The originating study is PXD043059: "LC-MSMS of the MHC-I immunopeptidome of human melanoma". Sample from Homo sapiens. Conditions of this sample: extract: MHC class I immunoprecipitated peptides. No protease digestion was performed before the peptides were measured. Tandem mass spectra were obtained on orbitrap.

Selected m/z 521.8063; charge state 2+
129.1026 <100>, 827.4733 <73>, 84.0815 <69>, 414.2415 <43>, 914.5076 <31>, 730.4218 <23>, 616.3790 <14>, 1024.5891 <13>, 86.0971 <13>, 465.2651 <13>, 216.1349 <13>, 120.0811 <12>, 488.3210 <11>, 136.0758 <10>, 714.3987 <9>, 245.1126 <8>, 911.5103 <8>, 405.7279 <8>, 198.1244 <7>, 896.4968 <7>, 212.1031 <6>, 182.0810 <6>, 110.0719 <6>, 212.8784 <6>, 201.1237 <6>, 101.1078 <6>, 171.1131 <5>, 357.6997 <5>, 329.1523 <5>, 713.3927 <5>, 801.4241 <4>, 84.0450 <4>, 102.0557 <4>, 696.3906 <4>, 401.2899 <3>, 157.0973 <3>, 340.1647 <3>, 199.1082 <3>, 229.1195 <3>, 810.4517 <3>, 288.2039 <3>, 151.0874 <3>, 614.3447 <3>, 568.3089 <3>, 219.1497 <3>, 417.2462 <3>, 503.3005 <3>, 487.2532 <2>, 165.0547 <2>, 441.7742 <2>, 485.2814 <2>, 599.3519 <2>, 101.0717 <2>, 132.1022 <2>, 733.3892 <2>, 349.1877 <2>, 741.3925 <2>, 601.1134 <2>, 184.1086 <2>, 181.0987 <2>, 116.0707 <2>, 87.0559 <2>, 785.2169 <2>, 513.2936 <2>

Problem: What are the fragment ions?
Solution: 132.1022: y1, 288.2039: y2, 401.2899: y3, 488.3210: y4, 616.3790: y5, 730.4218: y6, 827.4733: y7, 414.2415: y7++, 914.5076: y8, 216.1349: b2, 911.5103: b8, 599.3519: y5-NH3, 713.3927: y6-NH3, 810.4517: y7-NH3, 405.7279: y7-NH3++, 896.4968: y8-H2O, 198.1244: b2-H2O, 199.1082: b2-NH3, 101.1078: a1, 513.2936: precursor-NH3++, 184.1086: PN-CO internal, 201.1237: SL internal, 212.1031: PN internal, 340.1647: PNQ internal, 485.2814: QSLR internal, 84.0450: Imm-Q-NH3, 84.0815: Imm-K-NH3, 86.0971: Imm-L/I, 87.0559: Imm-N, 101.0717: Imm-Q

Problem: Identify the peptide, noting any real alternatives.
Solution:
1) KSPNQSLRL, high, 99%

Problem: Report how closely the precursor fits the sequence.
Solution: Expected m/z 521.8038; deviation +4.7 ppm.

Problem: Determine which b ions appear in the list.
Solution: b2 and b8.

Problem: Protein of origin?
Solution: RAD51-associated protein 1 (RAD51AP1, Q96B01), residues 326 to 334.